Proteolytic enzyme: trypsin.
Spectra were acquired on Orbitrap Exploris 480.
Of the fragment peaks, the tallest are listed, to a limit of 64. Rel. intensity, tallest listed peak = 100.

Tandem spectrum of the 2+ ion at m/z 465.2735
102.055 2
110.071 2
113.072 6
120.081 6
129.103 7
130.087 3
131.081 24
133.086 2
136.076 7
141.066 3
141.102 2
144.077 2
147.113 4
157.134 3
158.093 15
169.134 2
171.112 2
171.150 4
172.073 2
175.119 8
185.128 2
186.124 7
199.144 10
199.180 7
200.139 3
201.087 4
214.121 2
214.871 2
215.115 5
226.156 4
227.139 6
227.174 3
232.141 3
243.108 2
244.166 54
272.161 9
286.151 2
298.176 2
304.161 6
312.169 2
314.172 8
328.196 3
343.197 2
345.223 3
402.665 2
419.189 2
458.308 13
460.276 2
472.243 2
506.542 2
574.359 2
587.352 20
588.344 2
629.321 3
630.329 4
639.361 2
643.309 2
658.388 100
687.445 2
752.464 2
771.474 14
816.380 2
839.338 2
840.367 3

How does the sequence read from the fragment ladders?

For the precursor at m/z 465.2735 in charge state 2+, the neutral mass is 928.532 Da.

y series, C-terminal residue first, counted from water plus a proton (19.018):
y1 175.119: +156.101 = R
y2 232.141: +57.022 = G
y3 345.223: +113.082 = L/I
y4 458.308: +113.085 = L/I
y5 587.352: +129.044 = E
y6 658.388: +71.036 = A
y7 771.474: +113.086 = L/I
What is left from the last y ion to MH+: 158.07 = T with the terminal +57.02

b ions, from the N-terminus, starting at a proton (1.007):
b 272.161: +271.154 = a gap, left open
b 343.197: +71.036 = A
b 472.243: +129.046 = E

Match: (cam)-TLAELLGR, calculated mass 928.534 Da. Note that the steps do not separate L from I.

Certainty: 90%
Matched peaks: 102.055 -> E immonium; 131.081 -> a1+; 157.134 -> internal-LA-CO; 158.093 -> y1-NH3+; 171.112 -> internal-LG; 175.119 -> y1+; 185.128 -> internal-LA; 199.180 -> internal-LL-CO; 201.087 -> internal-AE; 215.115 -> y2-NH3+; 227.174 -> internal-LL; 232.141 -> y2+; 244.166 -> a2+; 272.161 -> b2+; 314.172 -> internal-LAE; 328.196 -> y3-NH3+; 343.197 -> b3+; 345.223 -> y3+; 458.308 -> y4+; 472.243 -> b4+; 587.352 -> y5+; 658.388 -> y6+; 771.474 -> y7+